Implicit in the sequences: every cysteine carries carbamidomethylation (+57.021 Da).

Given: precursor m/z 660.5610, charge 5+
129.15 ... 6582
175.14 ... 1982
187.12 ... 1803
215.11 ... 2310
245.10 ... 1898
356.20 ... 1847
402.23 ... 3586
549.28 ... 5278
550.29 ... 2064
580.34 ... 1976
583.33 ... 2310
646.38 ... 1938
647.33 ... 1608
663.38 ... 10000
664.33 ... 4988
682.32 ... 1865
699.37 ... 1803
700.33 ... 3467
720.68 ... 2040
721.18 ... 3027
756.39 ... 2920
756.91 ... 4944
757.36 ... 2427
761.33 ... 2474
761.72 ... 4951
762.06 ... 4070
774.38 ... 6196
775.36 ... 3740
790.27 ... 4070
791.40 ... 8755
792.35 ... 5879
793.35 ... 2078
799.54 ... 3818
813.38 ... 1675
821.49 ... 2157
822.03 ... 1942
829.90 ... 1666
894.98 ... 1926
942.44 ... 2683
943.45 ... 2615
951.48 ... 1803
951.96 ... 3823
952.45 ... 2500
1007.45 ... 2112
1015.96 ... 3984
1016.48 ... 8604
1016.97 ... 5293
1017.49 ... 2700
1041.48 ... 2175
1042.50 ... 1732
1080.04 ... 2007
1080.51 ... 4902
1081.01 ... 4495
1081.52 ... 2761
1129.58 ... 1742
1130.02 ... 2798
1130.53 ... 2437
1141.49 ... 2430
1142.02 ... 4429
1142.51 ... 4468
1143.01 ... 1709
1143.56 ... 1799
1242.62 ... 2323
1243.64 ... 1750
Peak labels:
- 175.14: y1
- 187.12: a2
- 215.11: b2
- 402.23: y3
- 549.28: y4
- 550.29: y4 isotope
- 646.38: y5-NH3
- 663.38: y5
- 664.33: y5 isotope
- 682.32: b6-H2O
- 699.37: b12^2+
- 700.33: b6
- 720.68: y18^3+
- 756.39: b13^2+ or y13^2+
- 761.72: b20^3+
- 774.38: y6-NH3
- 775.36: y6-NH3 isotope
- 791.40: y6
- 813.38: b7
- 829.90: b14^2+
- 942.44: b8
- 951.96: y16^2+
- 1016.48: y17^2+
- 1041.48: b9
- 1042.50: b9 isotope
- 1080.51: y18^2+
- 1130.02: y19^2+
- 1142.02: b20^2+
- 1242.62: y11
Plausible peptides:
  VDEDKLLEVVKENFELRPAGIIQNFNLR 0.99
Modifications: none
Calculated mass: 3297.7721 Da
Bonds covered: 16 of 27
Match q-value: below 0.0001
Source protein: S-adenosylmethionine synthase (metK, Q10VU5)
Location: 342-369
Measured neutral mass: 3297.769 Da
Residues the ladder does not order: V1-D2, E3-L6, N13-F14, E15-R17, P18-G20, N26-L27

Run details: The sample originates from Trichodesmium erythraeum IMS101. Recorded for this sample: strain: IMS101. The digest was prepared with trypsin. Recorded on Orbitrap Fusion. Fragment masses are of low resolution, good to about 0.5 m/z.